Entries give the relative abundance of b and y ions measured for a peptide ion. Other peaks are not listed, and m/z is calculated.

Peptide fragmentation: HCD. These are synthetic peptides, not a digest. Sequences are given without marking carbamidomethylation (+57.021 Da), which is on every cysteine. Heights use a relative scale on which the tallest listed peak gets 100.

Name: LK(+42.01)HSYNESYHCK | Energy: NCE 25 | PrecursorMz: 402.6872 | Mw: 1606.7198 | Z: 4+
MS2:
Mz=147.1128 height=4 ann=y1
Mz=211.1315 height=17 ann=b3^2+
Mz=222.6048 height=15 ann=y3^2+
Mz=254.6475 height=5 ann=b4^2+
Mz=284.1969 height=4 ann=b2
Mz=304.1365 height=4 ann=y4^2+
Mz=307.1435 height=30 ann=y2
Mz=336.1792 height=5 ann=b5^2+
Mz=347.6525 height=22 ann=y5^2+
Mz=393.2007 height=12 ann=b6^2+
Mz=396.4977 height=4 ann=y9^3+
Mz=412.1738 height=8 ann=y6^2+
Mz=421.2558 height=25 ann=b3
Mz=442.1840 height=21 ann=y10^3+
Mz=444.2024 height=44 ann=y3
Mz=457.7220 height=11 ann=b7^2+
Mz=469.1953 height=48 ann=y7^2+
Mz=498.8859 height=100 ann=y11^3+
Mz=501.2380 height=9 ann=b8^2+
Mz=508.2878 height=11 ann=b4
Mz=550.7269 height=13 ann=y8^2+
Mz=594.2429 height=18 ann=y9^2+
Mz=607.2657 height=20 ann=y4
Mz=662.7724 height=11 ann=y10^2+
Mz=671.3511 height=3 ann=b5
Mz=694.2977 height=29 ann=y5
Mz=823.3403 height=11 ann=y6
Mz=937.3832 height=4 ann=y7

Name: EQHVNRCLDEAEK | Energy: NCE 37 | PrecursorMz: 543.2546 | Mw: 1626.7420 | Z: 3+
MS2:
Mz=147.1128 height=60 ann=y1
Mz=258.1085 height=7 ann=b2
Mz=276.1554 height=17 ann=y2
Mz=347.1925 height=20 ann=y3
Mz=395.1674 height=21 ann=b3
Mz=476.2351 height=32 ann=y4
Mz=494.2358 height=11 ann=b4
Mz=510.7426 height=9 ann=y8^2+
Mz=567.7640 height=100 ann=y9^2+
Mz=576.7643 height=11 ann=b9^2+
Mz=591.2620 height=12 ann=y5
Mz=608.2787 height=2 ann=b5
Mz=617.2982 height=44 ann=y10^2+
Mz=641.2856 height=12 ann=b10^2+
Mz=676.8042 height=5 ann=b11^2+
Mz=685.8277 height=47 ann=y11^2+
Mz=704.3461 height=6 ann=y6
Mz=741.3255 height=6 ann=b12^2+
Mz=864.3768 height=6 ann=y7
Mz=1020.4778 height=2 ann=y8
Mz=1134.5208 height=11 ann=y9
Mz=1233.5892 height=2 ann=y10
Mz=1281.5641 height=2 ann=b10

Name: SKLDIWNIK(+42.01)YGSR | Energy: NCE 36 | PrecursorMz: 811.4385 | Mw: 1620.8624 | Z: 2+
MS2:
Mz=175.1190 height=13 ann=y1
Mz=216.1343 height=41 ann=b2
Mz=262.1510 height=4 ann=y2
Mz=319.1725 height=13 ann=y3
Mz=329.2183 height=24 ann=b3
Mz=444.2453 height=32 ann=b4
Mz=482.2358 height=21 ann=y4
Mz=557.3293 height=9 ann=b5
Mz=652.3413 height=33 ann=y5
Mz=743.4086 height=2 ann=b6
Mz=765.4254 height=23 ann=y6
Mz=879.4683 height=55 ann=y7
Mz=1065.5476 height=100 ann=y8
Mz=1178.6317 height=42 ann=y9
Mz=1293.6586 height=60 ann=y10
Mz=1406.7427 height=42 ann=y11

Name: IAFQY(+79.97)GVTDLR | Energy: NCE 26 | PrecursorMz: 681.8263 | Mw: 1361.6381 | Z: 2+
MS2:
Mz=175.1190 height=4 ann=y1
Mz=185.1284 height=13 ann=b2
Mz=288.2030 height=30 ann=y2
Mz=332.1969 height=6 ann=b3
Mz=403.2299 height=6 ann=y3
Mz=460.2554 height=4 ann=b4
Mz=504.2776 height=14 ann=y4
Mz=516.2315 height=20 ann=y8^2+
Mz=589.7657 height=100 ann=y9^2+
Mz=603.3461 height=3 ann=y5
Mz=625.2843 height=15 ann=y10^2+
Mz=660.3675 height=24 ann=y6
Mz=703.2851 height=7 ann=b5
Mz=760.3066 height=1 ann=b6
Mz=859.3750 height=3 ann=b7
Mz=903.3972 height=33 ann=y7
Mz=1031.4558 height=8 ann=y8
Mz=1075.4496 height=6 ann=b9
Mz=1178.5242 height=13 ann=y9
Mz=1249.5613 height=5 ann=y10

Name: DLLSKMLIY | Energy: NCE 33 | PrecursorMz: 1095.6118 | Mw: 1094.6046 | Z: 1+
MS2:
Mz=182.0812 height=1 ann=y1
Mz=229.1183 height=57 ann=b2
Mz=295.1652 height=3 ann=y2
Mz=342.2024 height=60 ann=b3
Mz=429.2344 height=43 ann=b4
Mz=557.3293 height=22 ann=b5
Mz=667.3848 height=10 ann=y5
Mz=688.3698 height=100 ann=b6
Mz=754.4167 height=5 ann=y6
Mz=801.4539 height=75 ann=b7
Mz=867.5009 height=2 ann=y7
Mz=914.5380 height=15 ann=b8

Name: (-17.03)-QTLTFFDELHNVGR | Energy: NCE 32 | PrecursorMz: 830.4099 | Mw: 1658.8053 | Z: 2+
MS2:
Mz=175.1190 height=23 ann=y1
Mz=213.0870 height=5 ann=b2
Mz=232.1404 height=40 ann=y2
Mz=326.1711 height=14 ann=b3
Mz=331.2088 height=17 ann=y3
Mz=427.2187 height=96 ann=b4
Mz=445.2518 height=63 ann=y4
Mz=470.2358 height=6 ann=y8^2+
Mz=543.7700 height=23 ann=y9^2+
Mz=574.2871 height=15 ann=b5
Mz=582.3107 height=76 ann=y5
Mz=617.3042 height=30 ann=y10^2+
Mz=667.8280 height=19 ann=y11^2+
Mz=695.3947 height=39 ann=y6
Mz=721.3555 height=6 ann=b6
Mz=824.4373 height=45 ann=y7
Mz=939.4643 height=82 ann=y8
Mz=1086.5327 height=100 ann=y9
Mz=1215.5681 height=5 ann=b10
Mz=1233.6011 height=45 ann=y10
Mz=1329.6110 height=6 ann=b11
Mz=1334.6488 height=13 ann=y11
Mz=1428.6794 height=4 ann=b12

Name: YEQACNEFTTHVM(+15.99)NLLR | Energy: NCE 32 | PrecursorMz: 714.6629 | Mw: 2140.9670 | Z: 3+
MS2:
Mz=175.1190 height=48 ann=y1
Mz=288.2030 height=16 ann=y2
Mz=293.1132 height=100 ann=b2
Mz=401.2871 height=9 ann=y3
Mz=421.1718 height=51 ann=b3
Mz=449.7500 height=35 ann=y7^2+
Mz=492.2089 height=12 ann=b4
Mz=500.2738 height=23 ann=y8^2+
Mz=515.3300 height=27 ann=y4
Mz=550.7977 height=28 ann=y9^2+
Mz=624.3319 height=43 ann=y10^2+
Mz=652.2396 height=7 ann=b5
Mz=662.3654 height=44 ann=y5
Mz=688.8532 height=25 ann=y11^2+
Mz=745.8746 height=52 ann=y12^2+
Mz=761.4338 height=40 ann=y6
Mz=825.8900 height=74 ann=y13^2+
Mz=861.4085 height=64 ann=y14^2+
Mz=898.4927 height=46 ann=y7
Mz=989.9591 height=7 ann=y16^2+
Mz=999.5404 height=41 ann=y8
Mz=1100.5881 height=45 ann=y9
Mz=1247.6565 height=20 ann=y10
Mz=1376.6991 height=8 ann=y11
Mz=1490.7421 height=6 ann=y12

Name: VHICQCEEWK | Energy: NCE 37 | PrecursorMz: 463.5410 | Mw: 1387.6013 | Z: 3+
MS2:
Mz=147.1128 height=38 ann=y1
Mz=237.1346 height=100 ann=b2
Mz=255.6283 height=1 ann=b4^2+
Mz=319.6576 height=5 ann=b5^2+
Mz=333.1921 height=39 ann=y2
Mz=350.2187 height=67 ann=b3
Mz=462.2347 height=8 ann=y3
Mz=510.2493 height=20 ann=b4
Mz=591.2773 height=15 ann=y4
Mz=638.3079 height=8 ann=b5
Mz=751.3079 height=6 ann=y5